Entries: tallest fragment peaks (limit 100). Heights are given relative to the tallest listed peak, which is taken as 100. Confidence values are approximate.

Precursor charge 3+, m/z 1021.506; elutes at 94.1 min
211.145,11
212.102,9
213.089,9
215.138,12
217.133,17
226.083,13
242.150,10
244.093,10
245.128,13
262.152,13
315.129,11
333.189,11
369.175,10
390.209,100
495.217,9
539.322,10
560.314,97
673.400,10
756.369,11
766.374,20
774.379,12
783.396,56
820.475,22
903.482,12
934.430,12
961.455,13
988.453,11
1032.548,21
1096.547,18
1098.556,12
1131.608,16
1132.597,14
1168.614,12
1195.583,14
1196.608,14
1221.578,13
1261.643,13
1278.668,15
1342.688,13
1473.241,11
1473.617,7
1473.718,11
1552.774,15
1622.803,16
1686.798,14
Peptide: AIANEANVPFYSVAGSEFVEM[+15.9949]FIGIGASR 0.90
Mods: oxidation on M21
Cleavages seen: 10 of 28
Protein match: ATP-dependent zinc metalloprotease FtsH (ftsH, A0A6B9XNC3)
Protein positions: 232-260
Ions assigned: {"226.083": "internal NE-H2O", "242.150": "internal IGA", "244.093": "internal NE", "245.128": "y2-NH3", "262.152": "y2", "315.129": "internal ANE", "333.189": "y3", "390.209": "y4", "560.314": "y6", "673.400": "y7", "766.374": "b8-NH3", "783.396": "b8", "820.475": "y8", "1032.548": "y10-CH4SO", "1096.547": "y10", "1342.688": "y12", "1686.798": "y16"}

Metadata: This one is from Phaeodactylum tricornutum. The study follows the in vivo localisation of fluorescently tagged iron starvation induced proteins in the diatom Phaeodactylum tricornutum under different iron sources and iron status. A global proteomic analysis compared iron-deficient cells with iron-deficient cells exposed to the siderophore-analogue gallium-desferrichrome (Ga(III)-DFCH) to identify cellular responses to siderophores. Sample conditions: material: cells. Proteolysis: trypsin. Spectrometer: Q Exactive Plus.